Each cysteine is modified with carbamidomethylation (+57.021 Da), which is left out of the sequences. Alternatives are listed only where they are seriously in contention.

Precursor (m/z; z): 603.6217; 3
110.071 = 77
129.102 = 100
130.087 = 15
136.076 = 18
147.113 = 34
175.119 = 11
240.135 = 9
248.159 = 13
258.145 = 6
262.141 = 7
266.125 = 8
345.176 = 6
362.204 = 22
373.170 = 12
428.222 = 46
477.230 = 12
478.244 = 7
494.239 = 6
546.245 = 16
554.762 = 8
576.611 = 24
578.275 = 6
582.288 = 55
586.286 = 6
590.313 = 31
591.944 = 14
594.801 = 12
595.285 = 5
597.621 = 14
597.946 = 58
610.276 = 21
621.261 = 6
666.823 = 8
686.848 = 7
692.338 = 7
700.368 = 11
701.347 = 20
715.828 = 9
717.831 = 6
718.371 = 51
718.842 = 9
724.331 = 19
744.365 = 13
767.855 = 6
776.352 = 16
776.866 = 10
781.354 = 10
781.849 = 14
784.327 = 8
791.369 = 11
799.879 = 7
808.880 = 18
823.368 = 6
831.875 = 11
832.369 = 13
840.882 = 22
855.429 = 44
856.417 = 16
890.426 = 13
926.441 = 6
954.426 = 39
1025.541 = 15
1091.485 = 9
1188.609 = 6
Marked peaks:
147.113: y1
248.159: y2
362.204: y3
477.230: y4
590.313: y5
718.371: y6
855.429: y7
428.222: y7++
1025.541: y9
1188.609: y10
594.801: y10++
718.842: y12++
776.352: y13++
840.882: y14++
258.145: b2
373.170: b3
621.261: b5
784.327: b6
954.426: b8
1091.485: b9
546.245: b9++
610.276: b10++
666.823: b11++
724.331: b12++
781.354: b13++
831.875: b14++
129.102: y1-H2O
130.087: y1-NH3
700.368: y6-H2O
701.347: y6-NH3
586.286: y10-NH3++
686.848: y12-CH4SO++
744.365: y13-CH4SO++
767.855: y13-NH3++
808.880: y14-CH4SO++
832.369: y14-NH3++
240.135: b2-H2O
890.426: b8-CH4SO
715.828: b12-NH3++
823.368: b14-NH3++
345.176: a3
582.288: p-CH4SO+++
597.621: p-H2O+++
597.946: p-NH3+++
266.125: HQ internal
494.239: HQLD internal
110.071: H immonium
136.076: Y immonium
781.849: b13++ iso1
Rank 1: KEDM(+15.99)TYAVHQLDNTK (almost certain)
Mods: oxidation on M4
Formula: C76H121N21O28S
Calculated mass: 1807.8411 Da
Matched intensity: 87%
Backbone bonds with an ion: 12 of 14
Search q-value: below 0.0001

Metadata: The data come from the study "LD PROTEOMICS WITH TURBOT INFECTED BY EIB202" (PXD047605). The sample originates from Scophthalmus maximus. Protease used: trypsin. Spectra were recorded on Q Exactive HF using HCD fragmentation.